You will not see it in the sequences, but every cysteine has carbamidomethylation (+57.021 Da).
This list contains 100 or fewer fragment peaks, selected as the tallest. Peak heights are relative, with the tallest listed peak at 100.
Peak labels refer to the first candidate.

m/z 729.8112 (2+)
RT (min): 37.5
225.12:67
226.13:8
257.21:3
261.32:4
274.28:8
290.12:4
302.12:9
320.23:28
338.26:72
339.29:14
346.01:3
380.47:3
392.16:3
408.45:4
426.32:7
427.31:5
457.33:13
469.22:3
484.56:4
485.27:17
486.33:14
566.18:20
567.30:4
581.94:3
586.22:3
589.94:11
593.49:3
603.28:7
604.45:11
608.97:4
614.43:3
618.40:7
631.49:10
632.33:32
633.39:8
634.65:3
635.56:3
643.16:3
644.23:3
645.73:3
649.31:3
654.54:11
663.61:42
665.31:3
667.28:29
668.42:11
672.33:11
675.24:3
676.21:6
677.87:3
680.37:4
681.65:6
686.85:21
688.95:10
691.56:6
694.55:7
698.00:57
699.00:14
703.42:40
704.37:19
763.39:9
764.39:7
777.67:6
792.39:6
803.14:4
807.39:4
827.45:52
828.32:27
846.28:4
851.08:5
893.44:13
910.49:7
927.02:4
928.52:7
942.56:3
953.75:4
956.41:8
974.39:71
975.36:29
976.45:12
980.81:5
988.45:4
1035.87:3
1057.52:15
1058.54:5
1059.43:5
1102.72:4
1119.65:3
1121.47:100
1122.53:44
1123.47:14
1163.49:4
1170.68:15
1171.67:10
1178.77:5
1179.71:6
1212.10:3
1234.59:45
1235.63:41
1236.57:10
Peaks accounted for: [(1121.47, "y8"), (338.26, "b3"), (974.39, "y7"), (225.12, "b2"), (827.45, "y6"), (1234.59, "y9"), (1122.53, "y8 13C"), (663.61, "b10(2+)"), (1235.63, "y9 13C"), (632.33, "b5"), (667.28, "y5"), (975.36, "y7 13C"), (320.23, "b3-18"), (828.32, "y6 13C"), (566.18, "y4"), (485.27, "b4"), (893.44, "b7"), (457.33, "a4"), (589.94, "b9(2+)"), (668.42, "y5 13C"), (633.39, "b5 13C"), (956.41, "y7-18"), (792.39, "b6"), (567.30, "y4 13C"), (392.16, "y3-18"), (649.31, "y5-18")]
Proposed peptide: SHLFFCTREM(ox)D
Confidence: very high, 99%
Mods: oxidation on M10
Molecular formula: C62H91N17O20S2
Matched intensity: 58%
Backbone bonds with an ion: 8 of 10
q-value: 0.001

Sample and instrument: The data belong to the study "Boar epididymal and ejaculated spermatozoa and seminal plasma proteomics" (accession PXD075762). Origin (species): Sus scrofa domesticus. Experimental condition: strain: Pietrain; material: ejaculated spermatozoa; health: mature fertile; fraction: gel band 19; extract: SDS extraction, SDS-PAGE in-gel tryptic digest. Digestion of the proteins employed trypsin. Mass spectrometer: LTQ Orbitrap Velos. Fragmentation method: CID. Fragments were measured at unit resolution, so match them within 0.5 m/z.